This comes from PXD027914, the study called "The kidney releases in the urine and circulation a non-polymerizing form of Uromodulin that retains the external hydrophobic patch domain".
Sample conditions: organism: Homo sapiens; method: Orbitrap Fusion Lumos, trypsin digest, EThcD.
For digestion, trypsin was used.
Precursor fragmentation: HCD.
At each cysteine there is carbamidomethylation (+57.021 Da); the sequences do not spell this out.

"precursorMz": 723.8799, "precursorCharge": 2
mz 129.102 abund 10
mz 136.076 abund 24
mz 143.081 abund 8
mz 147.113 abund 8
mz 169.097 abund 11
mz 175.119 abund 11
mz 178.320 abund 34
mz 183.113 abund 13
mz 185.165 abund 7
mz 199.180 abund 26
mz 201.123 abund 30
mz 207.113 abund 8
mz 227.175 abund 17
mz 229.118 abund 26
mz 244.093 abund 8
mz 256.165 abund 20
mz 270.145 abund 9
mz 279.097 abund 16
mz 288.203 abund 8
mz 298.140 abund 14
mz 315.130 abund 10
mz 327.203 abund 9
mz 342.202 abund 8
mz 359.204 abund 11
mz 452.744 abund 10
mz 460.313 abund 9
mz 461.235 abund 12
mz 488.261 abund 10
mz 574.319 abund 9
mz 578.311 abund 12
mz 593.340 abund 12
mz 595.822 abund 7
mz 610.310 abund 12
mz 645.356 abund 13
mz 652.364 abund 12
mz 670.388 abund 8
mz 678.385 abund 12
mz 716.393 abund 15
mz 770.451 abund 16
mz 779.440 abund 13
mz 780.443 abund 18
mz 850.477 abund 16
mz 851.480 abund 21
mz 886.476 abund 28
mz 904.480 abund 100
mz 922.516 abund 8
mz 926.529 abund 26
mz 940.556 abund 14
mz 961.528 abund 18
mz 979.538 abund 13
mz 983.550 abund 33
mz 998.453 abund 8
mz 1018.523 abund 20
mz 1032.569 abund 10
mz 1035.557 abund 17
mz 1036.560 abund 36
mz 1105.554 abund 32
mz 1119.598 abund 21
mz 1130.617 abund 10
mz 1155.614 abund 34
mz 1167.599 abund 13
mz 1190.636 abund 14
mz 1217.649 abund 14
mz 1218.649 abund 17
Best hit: LDLSNPESMSILK
Match confidence: 99%
Modified residues: none | Molecular formula: C62H107N15O22S | Share of listed intensity explained: 29% | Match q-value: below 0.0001 | Precursor neutral mass: 1445.745 Da | Residues the ladder does not order: L1-D2, P6-E7, S8-M9, S10-L12
Fragment ions: y(1)-H2O = 129.102 | y(1) = 147.113 | a(2) = 201.123 | b(2) = 229.118 | b(3) = 342.202 | y(8)^2 = 452.744 | y(4) = 460.313 | y(6) = 678.385 | y(8)-H2O = 886.476 | y(8) = 904.480 | y(9) = 1018.523 | y(10) = 1105.554 | y(11) = 1218.649
Probable co-eluting peptide: EVSFGPLAAIGEGAK (2+, m/z 723.39): y(5) = 461.235 | y(6) = 574.319 | y(7) = 645.356 | y(8) = 716.393 | y(10) = 926.529 | y(11) = 983.550 | y(12) = 1130.617 | y(13) = 1217.649